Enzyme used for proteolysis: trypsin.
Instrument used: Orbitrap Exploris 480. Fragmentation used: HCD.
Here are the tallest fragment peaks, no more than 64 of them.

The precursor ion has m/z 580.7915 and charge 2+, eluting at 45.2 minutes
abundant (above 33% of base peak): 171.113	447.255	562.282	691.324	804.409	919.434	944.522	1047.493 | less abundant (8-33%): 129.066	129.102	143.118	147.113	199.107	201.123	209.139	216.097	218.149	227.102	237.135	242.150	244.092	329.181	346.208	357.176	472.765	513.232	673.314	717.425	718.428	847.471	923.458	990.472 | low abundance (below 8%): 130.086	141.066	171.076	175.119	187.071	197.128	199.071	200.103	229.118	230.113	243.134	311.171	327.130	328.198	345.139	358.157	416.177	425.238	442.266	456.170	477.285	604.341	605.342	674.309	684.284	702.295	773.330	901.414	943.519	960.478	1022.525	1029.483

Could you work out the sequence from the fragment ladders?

From precursor m/z 580.7915 and charge 2+, the neutral mass comes to 1159.568 Da.

From a start of water plus a proton (19.018), the y ions read from the C-terminal end:
y1 147.113: +128.095 = K
y2 218.149: +71.036 = A
y3 346.208: +128.059 = Q
y4 447.255: +101.047 = T
y5 562.282: +115.027 = D
y6 691.324: +129.042 = E
y7 804.409: +113.085 = L/I
y8 919.434: +115.025 = D
y9 990.472: +71.038 = A
y10 1047.493: +57.021 = G
Step from the last y ion to MH+: 113.08 = L/I

With a proton (1.007) as the starting point, the b ladder from the N-terminus reads:
b2 171.113: +170.106 = possibly A + V, or G + L/I
b3 242.150: +71.037 = A
b4 357.176: +115.026 = D

Matched to LGADLEDTQAK, 1159.572 Da calc. The steps do not tell L from I, so the letters chosen there are not shown by the ladders.

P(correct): 99%
Marked peaks: y1 (147.113), y2 (218.149), y3 (346.208), y4 (447.255), y5 (562.282), y6 (691.324), y7 (804.409), y8 (919.434), y9 (990.472), y10 (1047.493), b2 (171.113), b3 (242.150), b4 (357.176), y1-H2O (129.102), y1-NH3 (130.086), y2-NH3 (201.123), y3-H2O (328.198), y3-NH3 (329.181), y6-H2O (673.314), y10-H2O (1029.483), a2 (143.118), internal GA (129.066), internal AD (187.071), internal QA (200.103), internal DL (229.118), internal TQ (230.113), internal LE (243.134), internal GAD (244.092), internal DTQ-H2O (327.130), internal DTQ (345.139), internal DLE (358.157), internal DTQA (416.177)